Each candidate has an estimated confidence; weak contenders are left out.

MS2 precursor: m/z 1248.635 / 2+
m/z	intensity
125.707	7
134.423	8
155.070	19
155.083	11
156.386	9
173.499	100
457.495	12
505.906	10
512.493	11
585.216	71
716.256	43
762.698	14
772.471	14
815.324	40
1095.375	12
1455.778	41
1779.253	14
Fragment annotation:
  772.471 y7
  1455.778 y13
  585.216 b6
  716.256 b7
  815.324 b8
Call: (-17.03)-QSGVDDMVLLPQITEDAIVSNLR
ID confidence: 0.60

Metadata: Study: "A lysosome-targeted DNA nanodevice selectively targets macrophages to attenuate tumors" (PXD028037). The biological material was derived from Mus musculus. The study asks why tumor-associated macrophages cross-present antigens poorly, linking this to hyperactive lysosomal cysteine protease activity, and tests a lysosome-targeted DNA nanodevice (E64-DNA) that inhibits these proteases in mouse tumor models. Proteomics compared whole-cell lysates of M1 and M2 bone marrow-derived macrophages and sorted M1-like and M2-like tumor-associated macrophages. The protease here was trypsin. Acquisition: HCD on Orbitrap Fusion Lumos.